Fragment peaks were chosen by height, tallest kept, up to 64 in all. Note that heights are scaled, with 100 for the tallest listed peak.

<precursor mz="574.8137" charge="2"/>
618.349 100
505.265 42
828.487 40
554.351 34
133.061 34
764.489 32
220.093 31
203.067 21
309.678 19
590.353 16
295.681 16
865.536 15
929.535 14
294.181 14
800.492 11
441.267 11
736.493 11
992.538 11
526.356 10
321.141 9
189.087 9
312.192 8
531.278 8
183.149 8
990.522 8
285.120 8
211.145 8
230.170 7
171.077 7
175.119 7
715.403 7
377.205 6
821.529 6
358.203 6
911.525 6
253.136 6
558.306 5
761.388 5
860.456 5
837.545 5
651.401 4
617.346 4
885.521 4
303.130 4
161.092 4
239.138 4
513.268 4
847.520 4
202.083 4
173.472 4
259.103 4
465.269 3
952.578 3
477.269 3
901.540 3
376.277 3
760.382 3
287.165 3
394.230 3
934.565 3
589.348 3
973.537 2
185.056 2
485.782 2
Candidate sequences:
- [TMT6plex]-M[Oxidation]QLPLTSN 0.99
Mods: a TMT 6/10/11-plex tag on the N-terminus and oxidation on M1
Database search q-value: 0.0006
Termini: one end was not made by the enzyme
Order not fixed by the main ion series: none
Explained peaks: b3 618.349, b2 505.265, b5 828.487, b3-CH4SO 554.351, y1 133.061, b5-CH4SO 764.489, y2 220.093, y2-NH3 203.067, a3 590.353, b6-CH4SO 865.536, b6 929.535, internal PLT-H2O 294.181, a5 800.492, b2-CH4SO 441.267, y3 321.141, internal TS 189.087, internal PLT 312.192, y5 531.278, internal LP-CO 183.149, internal LP 211.145, tag ion 230.170, internal TS-H2O 171.077, b4 715.403, b1 377.205, b6-H2O 911.525, b4-CH4SO 651.401, y3-H2O 303.130, internal TS-CO 161.092, y5-H2O 513.268, y2-H2O 202.083, a2 477.269, a6 901.540

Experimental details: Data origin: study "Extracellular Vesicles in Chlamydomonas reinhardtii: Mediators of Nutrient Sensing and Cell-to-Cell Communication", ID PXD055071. Sample organism: Chlamydomonas reinhardtii. The sample: material: extracellular vesicles from culture medium. Digestion enzyme: trypsin. Tandem mass spectra were obtained on Orbitrap Fusion by means of HCD fragmentation.